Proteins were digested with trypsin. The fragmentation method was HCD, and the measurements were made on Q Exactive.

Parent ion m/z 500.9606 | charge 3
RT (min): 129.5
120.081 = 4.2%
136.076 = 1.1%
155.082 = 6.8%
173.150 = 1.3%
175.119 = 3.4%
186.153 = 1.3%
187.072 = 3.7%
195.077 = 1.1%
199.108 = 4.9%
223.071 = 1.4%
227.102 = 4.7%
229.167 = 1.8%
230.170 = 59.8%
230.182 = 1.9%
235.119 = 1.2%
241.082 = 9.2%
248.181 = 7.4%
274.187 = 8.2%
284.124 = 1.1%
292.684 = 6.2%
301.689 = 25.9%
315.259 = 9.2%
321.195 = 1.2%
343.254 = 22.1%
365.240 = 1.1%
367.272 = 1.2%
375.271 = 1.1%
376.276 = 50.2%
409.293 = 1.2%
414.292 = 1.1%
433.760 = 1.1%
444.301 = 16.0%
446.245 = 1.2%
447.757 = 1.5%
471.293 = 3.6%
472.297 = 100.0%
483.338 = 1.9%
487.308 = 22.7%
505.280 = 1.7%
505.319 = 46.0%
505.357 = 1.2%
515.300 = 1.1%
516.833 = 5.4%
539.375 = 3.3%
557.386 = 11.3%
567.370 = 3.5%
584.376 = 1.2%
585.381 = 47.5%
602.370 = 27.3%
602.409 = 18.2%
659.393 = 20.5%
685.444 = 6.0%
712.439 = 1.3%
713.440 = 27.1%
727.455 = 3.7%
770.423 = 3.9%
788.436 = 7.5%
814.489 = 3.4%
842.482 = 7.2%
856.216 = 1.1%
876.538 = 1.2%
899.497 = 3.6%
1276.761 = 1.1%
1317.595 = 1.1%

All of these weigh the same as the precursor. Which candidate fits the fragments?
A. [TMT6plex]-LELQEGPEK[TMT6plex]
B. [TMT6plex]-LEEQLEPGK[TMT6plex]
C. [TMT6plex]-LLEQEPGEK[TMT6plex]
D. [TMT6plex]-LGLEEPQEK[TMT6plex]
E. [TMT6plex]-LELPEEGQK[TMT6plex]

Selected: A, [TMT6plex]-LELQEGPEK[TMT6plex].

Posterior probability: 99%
Identified fragments: GP internal (155.08); EG internal (187.07); PE-CO internal (199.11); PE internal (227.10); cleaved tag (230.17); EGP internal (284.12); y3-H2O^2 (292.68); y3^2 (301.69); a1 (315.26); y4-H2O^2 (321.20); b1 (343.25); y1 (376.28); a2 (444.30); b2 (472.30); y2-H2O (487.31); y2 (505.32); a3 (557.39); b3-H2O (567.37); b3 (585.38); y3 (602.37); y4 (659.39); a4 (685.44); b4 (713.44); y5-H2O (770.42); y5 (788.44); a5 (814.49); b5 (842.48); b6 (899.50)